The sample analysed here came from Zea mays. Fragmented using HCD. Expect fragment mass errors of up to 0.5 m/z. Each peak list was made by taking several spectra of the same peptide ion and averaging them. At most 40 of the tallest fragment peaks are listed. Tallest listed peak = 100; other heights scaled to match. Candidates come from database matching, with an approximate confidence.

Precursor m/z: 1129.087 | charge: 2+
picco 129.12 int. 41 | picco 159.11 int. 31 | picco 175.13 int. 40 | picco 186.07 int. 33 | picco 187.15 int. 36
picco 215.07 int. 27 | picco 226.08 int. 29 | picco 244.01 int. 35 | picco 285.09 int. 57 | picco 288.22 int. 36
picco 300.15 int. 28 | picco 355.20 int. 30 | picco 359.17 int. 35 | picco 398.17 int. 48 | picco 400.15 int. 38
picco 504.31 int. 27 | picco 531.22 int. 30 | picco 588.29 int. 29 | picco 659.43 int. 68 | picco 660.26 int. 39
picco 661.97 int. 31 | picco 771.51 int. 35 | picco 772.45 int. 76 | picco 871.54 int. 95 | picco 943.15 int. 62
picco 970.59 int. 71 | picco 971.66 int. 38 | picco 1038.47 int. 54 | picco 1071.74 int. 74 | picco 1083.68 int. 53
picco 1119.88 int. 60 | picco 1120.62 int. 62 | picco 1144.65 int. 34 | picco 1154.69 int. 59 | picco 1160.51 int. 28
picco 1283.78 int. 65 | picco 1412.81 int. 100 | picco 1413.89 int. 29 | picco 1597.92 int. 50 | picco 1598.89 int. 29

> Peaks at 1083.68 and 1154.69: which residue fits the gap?
The spacing comes out at 71.01. That corresponds to alanine (A), residue mass 71.04.

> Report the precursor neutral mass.
Subtract 1.00728 from the m/z and multiply the result by 2: 2256.159 Da.

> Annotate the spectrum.
y1 +R 175.13
y3 +LA 359.17
y5 +TQ 588.29
y6 +A 659.43
y7 +L 772.45
y8 +V 871.54
y9 +V 970.59
y10 +L 1083.68
y11 +A 1154.69
y12 +E 1283.78
y13 +E 1412.81
y15 +GK 1597.92
y18 2+ +TGE 943.15
y21 2+ +AGE 1071.74
b2 +DA 187.15
b3 +G 244.01
b6 +ETG 531.22
b3-H2O 226.08
b4-H2O 355.20
a2 159.11
p-H2O 2+ 1119.88
y9 13C 971.66
y13 13C 1413.89

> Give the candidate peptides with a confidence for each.
DAGETGEGKEEALVVLATQLAR - 99%

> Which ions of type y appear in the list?
y1, y3, y5, y6, y7, y8, y9, y10, y11, y12, y13, y15, y18 and y21.